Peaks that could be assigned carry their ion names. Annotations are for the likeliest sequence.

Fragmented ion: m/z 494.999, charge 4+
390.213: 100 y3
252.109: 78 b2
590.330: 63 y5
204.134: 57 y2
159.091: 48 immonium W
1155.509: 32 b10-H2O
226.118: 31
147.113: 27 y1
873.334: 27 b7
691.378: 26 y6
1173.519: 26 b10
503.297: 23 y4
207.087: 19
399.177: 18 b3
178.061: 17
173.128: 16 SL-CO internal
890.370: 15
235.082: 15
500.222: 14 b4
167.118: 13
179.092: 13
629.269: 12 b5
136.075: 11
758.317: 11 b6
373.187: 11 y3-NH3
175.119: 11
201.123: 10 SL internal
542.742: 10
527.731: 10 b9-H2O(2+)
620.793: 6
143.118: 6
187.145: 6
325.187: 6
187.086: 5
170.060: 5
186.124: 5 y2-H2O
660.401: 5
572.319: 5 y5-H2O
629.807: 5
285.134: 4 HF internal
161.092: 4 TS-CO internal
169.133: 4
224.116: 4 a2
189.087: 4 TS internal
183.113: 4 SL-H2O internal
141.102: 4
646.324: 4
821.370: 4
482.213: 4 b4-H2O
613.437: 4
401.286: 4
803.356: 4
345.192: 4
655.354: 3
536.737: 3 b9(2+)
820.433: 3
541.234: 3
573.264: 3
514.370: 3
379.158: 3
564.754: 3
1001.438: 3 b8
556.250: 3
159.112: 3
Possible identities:
  [Carbamidomethyl]-GHFTEEDKATITSLWGK, leaning
  GH[Carbamidomethyl]FTEEDKATITSLWGK, doubtful
Too few site-determining ions to place the modification firmly.

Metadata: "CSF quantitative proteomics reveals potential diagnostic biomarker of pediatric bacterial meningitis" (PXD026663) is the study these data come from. The biological source of the sample is Homo sapiens. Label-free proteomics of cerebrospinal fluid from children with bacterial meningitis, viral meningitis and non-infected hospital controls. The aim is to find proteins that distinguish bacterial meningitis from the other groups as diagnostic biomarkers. Sample details: material: cerebrospinal fluid. Digestion of the proteins employed trypsin. Instrument: Q Exactive. Peaks come from MaxQuant's processed lists, in which most multiply charged fragments are given as 1+.